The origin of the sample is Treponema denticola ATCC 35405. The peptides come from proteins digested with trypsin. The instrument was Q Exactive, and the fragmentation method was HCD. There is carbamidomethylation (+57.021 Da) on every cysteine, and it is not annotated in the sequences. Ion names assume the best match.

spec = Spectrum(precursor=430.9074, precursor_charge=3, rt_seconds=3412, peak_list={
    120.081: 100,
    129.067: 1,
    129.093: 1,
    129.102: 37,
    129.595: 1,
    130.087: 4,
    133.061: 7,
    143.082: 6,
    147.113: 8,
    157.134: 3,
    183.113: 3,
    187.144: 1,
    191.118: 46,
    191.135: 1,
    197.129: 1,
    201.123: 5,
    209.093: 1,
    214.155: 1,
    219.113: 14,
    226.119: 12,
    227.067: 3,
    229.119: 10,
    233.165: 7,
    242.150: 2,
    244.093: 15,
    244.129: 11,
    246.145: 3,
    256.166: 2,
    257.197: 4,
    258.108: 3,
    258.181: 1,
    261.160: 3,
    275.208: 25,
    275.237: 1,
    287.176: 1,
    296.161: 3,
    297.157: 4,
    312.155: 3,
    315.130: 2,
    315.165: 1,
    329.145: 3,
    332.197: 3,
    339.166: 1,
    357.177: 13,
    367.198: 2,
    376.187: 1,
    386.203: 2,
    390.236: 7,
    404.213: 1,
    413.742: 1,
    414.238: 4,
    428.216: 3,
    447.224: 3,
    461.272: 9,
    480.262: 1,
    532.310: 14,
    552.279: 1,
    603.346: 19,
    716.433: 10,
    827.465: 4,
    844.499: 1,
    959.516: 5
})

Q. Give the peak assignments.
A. y1 +K at 147.113; y2 +K at 275.208; y3 +D at 390.236; y4 +A at 461.272; y5 +A at 532.310; y6 +A at 603.346; y7 +L at 716.433; y9 +DQ at 959.516; y9²⁺ at 480.262; b2 +AF at 219.113; b3 +L at 332.197; b4 +D at 447.224; y1-H2O at 129.102; y1-NH3 at 130.087; y2-H2O at 257.197; y2-NH3 at 258.181; y2-NH3²⁺ at 129.595; y8-NH3 at 827.465; y8-H2O²⁺ at 413.742; y8-NH3²⁺ at 414.238; a2 at 191.118; int AA at 143.082; int LD-CO at 201.123; int QL-CO at 214.155; int LD at 229.119; int FL-CO at 233.165; int QL at 242.150; int DQ at 244.093; int DK at 244.129; int LAA at 256.166; int AAD at 258.108; int FL at 261.160; int ADK at 315.165; int AAAD at 329.145; int LDQ at 357.177; int FLD at 376.187; int AADK at 386.203; int DQLA at 428.216; immonium F at 120.081

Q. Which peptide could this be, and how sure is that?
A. AFLDQLAAADKK (prob. 99%)

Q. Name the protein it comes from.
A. Chaperone protein HtpG (htpG, P61188), residues 101 to 112.

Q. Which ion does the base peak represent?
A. Identity of m/z 120.081: immonium F - the immonium ion of phenylalanine.

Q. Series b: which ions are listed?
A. b2, b3 and b4.

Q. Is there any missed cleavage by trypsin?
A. 1 in total, after K11.